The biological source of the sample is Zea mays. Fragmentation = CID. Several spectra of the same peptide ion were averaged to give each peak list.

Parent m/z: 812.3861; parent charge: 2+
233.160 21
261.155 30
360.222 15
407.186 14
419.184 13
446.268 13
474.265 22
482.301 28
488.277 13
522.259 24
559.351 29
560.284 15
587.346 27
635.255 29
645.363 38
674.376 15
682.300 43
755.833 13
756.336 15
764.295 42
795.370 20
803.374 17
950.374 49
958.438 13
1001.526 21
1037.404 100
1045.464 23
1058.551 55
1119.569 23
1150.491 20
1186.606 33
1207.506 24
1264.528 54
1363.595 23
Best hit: LFVGGISWETDEDR
Match confidence: secure
Modified residues: none
Theoretical neutral mass: 1622.7577 Da
Backbone bonds with an ion: 10 of 13
Order not shown by the fragments: T10-D11, E12-R14
Annotation:
233.160 21 a2
261.155 30 b2
360.222 15 b3
407.186 14 none
419.184 13 y3
446.268 13 a5
474.265 22 b5
482.301 28 none
488.277 13 none
522.259 24 none
559.351 29 a6
560.284 15 none
587.346 27 b6
635.255 29 y5
645.363 38 none
674.376 15 b7
682.300 43 y12++
755.833 13 y13++
756.336 15 y13++ isotope
764.295 42 y6
795.370 20 none
803.374 17 prec-H2O++
950.374 49 y7
958.438 13 none
1001.526 21 none
1037.404 100 y8
1045.464 23 none
1058.551 55 none
1119.569 23 none
1150.491 20 y9
1186.606 33 none
1207.506 24 y10
1264.528 54 y11
1363.595 23 y12